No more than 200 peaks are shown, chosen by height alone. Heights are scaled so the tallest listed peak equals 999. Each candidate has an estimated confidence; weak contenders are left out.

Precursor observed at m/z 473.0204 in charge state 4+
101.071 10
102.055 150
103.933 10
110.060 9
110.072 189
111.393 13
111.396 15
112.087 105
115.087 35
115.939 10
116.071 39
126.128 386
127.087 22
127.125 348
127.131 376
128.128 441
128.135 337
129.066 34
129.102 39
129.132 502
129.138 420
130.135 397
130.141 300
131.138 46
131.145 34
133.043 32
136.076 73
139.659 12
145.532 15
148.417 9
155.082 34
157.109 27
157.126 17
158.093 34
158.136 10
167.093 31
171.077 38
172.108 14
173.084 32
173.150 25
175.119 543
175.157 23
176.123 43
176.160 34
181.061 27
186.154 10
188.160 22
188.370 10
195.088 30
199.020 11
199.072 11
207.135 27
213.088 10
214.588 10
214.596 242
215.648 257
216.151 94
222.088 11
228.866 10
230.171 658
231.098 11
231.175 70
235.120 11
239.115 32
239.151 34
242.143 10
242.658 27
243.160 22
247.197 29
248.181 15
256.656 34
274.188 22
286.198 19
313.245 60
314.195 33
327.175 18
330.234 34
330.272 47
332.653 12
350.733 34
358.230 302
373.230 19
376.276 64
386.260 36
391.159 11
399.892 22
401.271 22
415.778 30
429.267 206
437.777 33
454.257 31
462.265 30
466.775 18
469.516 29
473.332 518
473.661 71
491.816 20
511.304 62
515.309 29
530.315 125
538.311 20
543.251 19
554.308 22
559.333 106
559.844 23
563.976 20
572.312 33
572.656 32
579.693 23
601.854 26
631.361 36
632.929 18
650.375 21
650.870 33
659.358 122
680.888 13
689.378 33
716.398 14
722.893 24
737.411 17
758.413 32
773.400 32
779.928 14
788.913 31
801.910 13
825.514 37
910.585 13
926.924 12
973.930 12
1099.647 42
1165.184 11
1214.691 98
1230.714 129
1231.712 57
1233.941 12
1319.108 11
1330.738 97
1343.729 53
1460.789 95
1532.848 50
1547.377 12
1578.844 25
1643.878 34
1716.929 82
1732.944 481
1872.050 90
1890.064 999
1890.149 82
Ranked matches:
#1 [+229.1629]-QATENAK[+229.1629]EEVRR (firm)
Mass error: -0.4 ppm | Intensity explained: 57% | Precursor neutral mass: 1888.052 Da
Fragment annotation:
y(1) +R: 175.119
y(3) 2+ +VR: 215.648
y(4) +E: 559.333
y(8): 1230.714
b(1) +[+229.1629]-Q: 358.230
b(2) +A: 429.267
b(3) +T: 530.315
b(4) +E: 659.358
b(5) +N: 773.400
b(8) +AK[+229.1629]E: 1330.738
b(10) 2+ +EV: 779.928
y(1)-H2O: 157.109
y(1)-NH3: 158.093
y(2)-NH3: 314.195
y(3)-NH3 2+: 207.135
y(7)-NH3: 1099.647
a(1): 330.234
a(2): 401.271
a(4): 631.361
Imm-Q: 101.071
Imm-E: 102.055
Imm-R-NH3: 112.087
intact tag: 230.171
tag reporter: 126.128
tag reporter: 127.125
tag reporter: 127.131
tag reporter: 128.128
tag reporter: 128.135
tag reporter: 129.132
tag reporter: 129.138
tag reporter: 130.135
tag reporter: 130.141
tag reporter: 131.138
tag reporter: 131.145
y(1) iso1: 176.123
y(3) 2+ iso1: 216.151
intact tag iso1: 231.175
y(8) iso1: 1231.712

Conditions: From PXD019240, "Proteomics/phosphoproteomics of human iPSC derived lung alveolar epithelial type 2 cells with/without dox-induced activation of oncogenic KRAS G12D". Sample from Homo sapiens. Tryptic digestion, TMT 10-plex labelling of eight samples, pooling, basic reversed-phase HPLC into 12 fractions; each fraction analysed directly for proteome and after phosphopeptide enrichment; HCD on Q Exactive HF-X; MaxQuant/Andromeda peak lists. The sample: strain: iPSC line with NKX2-1 GFP and SFTPC tdTomato reporters; material: iPSC-derived alveolar epithelial type 2 cells; genotype: doxycycline-inducible KRAS G12D in AAVS1; extract: whole proteome; tmt mix: doxycycline vs vehicle. Protein cleavage by trypsin. Data acquired on Q Exactive HF-X. The software merged each recognised isotope cluster into one peak at charge 1.